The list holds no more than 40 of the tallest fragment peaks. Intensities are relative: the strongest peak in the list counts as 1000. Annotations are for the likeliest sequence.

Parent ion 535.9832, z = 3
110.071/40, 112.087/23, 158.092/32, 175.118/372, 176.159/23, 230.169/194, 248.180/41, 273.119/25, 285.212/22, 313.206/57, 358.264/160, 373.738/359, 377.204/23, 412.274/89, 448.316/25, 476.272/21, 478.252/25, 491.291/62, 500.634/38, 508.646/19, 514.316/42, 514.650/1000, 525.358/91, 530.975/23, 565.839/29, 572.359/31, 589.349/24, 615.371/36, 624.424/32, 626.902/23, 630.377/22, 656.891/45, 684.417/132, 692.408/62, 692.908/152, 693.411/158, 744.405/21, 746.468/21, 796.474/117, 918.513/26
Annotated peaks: y1 175.118, y4 746.468, y4^2+ 373.738, y6 918.513, y8^2+ 565.839, y9^2+ 615.371, b1 377.204, b2 476.272, y1-17 158.092, y2-17 273.119, y3-17 630.377, b2-64 412.274, b3-64 525.358, b4-64 624.424, b6-64 796.474, prec-64^3+ 514.650, internal-DVK[TMT6plex] 572.359, imm R-17 112.087, cleaved tag 230.169
Matches:
1. [TMT6plex]-M[Oxidation]VLVGDVK[TMT6plex]DR	99%
Bonds covered: 5 of 9
Precursor neutral mass: 1604.928 Da
Stretches of unproven order: L3-V4, G5-D6, V7-D9

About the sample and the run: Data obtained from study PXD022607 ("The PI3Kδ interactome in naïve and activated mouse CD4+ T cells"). The biological material was derived from Mus musculus. Recorded for this sample: material: CD4+ T cell blasts; extract: streptavidin affinity purification; mixed: p110δ-AviTag vs control pull-down, unstimulated vs TCR-stimulated. The peptides result from digestion with trypsin. The fragmentation method was HCD, and the measurements were made on Q Exactive Plus.